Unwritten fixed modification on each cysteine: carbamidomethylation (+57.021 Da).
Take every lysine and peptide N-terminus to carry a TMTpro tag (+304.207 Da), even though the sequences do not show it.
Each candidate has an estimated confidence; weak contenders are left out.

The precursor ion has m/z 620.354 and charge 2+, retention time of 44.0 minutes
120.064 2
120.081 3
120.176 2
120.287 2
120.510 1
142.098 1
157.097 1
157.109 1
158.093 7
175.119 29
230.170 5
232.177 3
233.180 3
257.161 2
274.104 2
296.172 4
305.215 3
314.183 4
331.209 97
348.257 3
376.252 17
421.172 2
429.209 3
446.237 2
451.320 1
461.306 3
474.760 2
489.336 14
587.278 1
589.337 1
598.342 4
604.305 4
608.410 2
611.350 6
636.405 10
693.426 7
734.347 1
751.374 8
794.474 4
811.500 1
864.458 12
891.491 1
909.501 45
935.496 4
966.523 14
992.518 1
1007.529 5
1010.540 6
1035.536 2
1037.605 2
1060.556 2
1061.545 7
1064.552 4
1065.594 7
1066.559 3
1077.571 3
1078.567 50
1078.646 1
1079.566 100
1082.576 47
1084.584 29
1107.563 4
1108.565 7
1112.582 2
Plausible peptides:
1) ALFGTDGVR	secure
Formula: C49[13C]7H91N13[15N]2O16
Calculated monoisotopic mass: 1238.6944 Da
Matched intensity: 50%
Bond coverage: 8 of 8
Protein match: Nucleoside diphosphate kinase homolog 7 (Nme7, Q9QXL8)
Location: 213-221
Neutral mass: 1238.693 Da
Residues whose order the peaks leave open: none
Peaks accounted for:
| m/z | ion |
|---|---|
| 120.081 | immonium F |
| 157.097 | internal-GV |
| 157.109 | y1-H2O+ |
| 158.093 | y1-NH3+ |
| 175.119 | y1+ |
| 257.161 | y2-NH3+ |
| 274.104 | internal-GTD |
| 305.215 | intact tag |
| 314.183 | y3-NH3+ |
| 331.209 | y3+ |
| 348.257 | a1+ |
| 376.252 | b1+ |
| 421.172 | internal-FGTD |
| 429.209 | y4-NH3+ |
| 446.237 | y4+ |
| 489.336 | b2+ |
| 587.278 | y6-NH3+ |
| 604.305 | y6+ |
| 608.410 | a3+ |
| 611.350 | parent-H2O++ |
| 636.405 | b3+ |
| 693.426 | b4+ |
| 734.347 | y7-NH3+ |
| 751.374 | y7+ |
| 794.474 | b5+ |
| 864.458 | y8+ |
| 891.491 | b6-H2O+ |
| 909.501 | b6+ |
| 966.523 | b7+ |
| 1065.594 | b8+ |

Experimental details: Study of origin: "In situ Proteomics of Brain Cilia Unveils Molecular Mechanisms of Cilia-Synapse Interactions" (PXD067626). Sampled organism(s): Mus musculus. Conditions of this sample: extract: streptavidin-enriched biotinylated proteins; fraction: fraction 7. Digested with trypsin. Tandem mass spectra were obtained by HCD.